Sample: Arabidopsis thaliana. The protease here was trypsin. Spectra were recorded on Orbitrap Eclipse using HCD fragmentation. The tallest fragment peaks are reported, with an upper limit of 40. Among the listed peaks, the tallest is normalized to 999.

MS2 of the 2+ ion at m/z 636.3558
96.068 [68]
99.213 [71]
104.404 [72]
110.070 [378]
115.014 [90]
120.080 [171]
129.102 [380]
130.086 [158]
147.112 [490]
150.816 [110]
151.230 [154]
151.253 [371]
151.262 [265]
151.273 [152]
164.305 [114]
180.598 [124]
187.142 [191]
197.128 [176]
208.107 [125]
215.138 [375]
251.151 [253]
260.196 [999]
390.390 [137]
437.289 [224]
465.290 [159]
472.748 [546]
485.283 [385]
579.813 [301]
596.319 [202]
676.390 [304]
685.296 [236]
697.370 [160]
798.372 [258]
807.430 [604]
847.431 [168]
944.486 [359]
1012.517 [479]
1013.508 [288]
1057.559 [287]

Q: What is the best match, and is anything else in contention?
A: ITLHMTSLDLK (secure)

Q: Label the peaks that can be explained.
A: 147.112 -> y1; 260.196 -> y2; 676.390 -> y6; 807.430 -> y7; 944.486 -> y8; 472.748 -> y8(2+); 1057.559 -> y9; 579.813 -> y10(2+); 215.138 -> b2; 465.290 -> b4; 596.319 -> b5; 697.370 -> b6; 1012.517 -> b9; 129.102 -> y1-H2O; 130.086 -> y1-NH3; 197.128 -> b2-H2O; 187.142 -> a2; 437.289 -> a4; 251.151 -> int LH; 110.070 -> H immonium